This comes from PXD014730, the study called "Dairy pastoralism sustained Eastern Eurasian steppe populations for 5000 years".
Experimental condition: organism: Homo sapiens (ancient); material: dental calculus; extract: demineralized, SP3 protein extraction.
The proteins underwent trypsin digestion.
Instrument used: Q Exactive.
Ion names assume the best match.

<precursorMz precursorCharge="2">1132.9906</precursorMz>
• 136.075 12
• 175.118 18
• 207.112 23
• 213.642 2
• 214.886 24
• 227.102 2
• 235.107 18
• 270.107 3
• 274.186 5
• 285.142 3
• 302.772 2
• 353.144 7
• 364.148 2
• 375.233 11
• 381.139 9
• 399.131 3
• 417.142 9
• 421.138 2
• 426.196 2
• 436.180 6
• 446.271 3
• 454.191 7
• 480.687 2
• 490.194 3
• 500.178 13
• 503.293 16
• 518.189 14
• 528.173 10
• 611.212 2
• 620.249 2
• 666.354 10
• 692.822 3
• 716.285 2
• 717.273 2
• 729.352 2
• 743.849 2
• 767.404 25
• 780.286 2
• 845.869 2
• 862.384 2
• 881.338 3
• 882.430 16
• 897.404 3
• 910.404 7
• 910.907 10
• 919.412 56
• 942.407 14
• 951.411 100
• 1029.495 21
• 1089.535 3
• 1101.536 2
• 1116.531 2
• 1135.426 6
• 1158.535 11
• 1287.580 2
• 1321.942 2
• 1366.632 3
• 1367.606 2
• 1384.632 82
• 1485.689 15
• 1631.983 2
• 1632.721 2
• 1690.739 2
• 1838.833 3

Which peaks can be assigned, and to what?
136.075,imm. Y
175.118,y1
207.112,a2
227.102,int(EP)
235.107,b2
270.107,int(PDG)
274.186,y2
364.148,b3
375.233,y3
417.142,int(PDGM(+15.99))
421.138,int(DGM(+15.99)T)
446.271,y4
503.293,y5
518.189,int(PDGM(+15.99)T)
666.354,y6
692.822,y12++
716.285,b7-CH4SO
767.404,y7
780.286,b7
881.338,b8
882.430,y8
919.412,y17-CH4SO++
942.407,y17-H2O++
951.411,y17++
1029.495,y9
1158.535,y10
1287.580,y11
1366.632,y12-H2O
1367.606,y12-NH3
1384.632,y12
1485.689,y13
1632.721,y14

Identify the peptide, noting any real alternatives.
AYEPDGM(+15.99)TPEEFDTYGATVR, 99%

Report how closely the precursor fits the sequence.
m/z (calc) = 1132.9862; error = +3.8 ppm.

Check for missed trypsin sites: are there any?
No.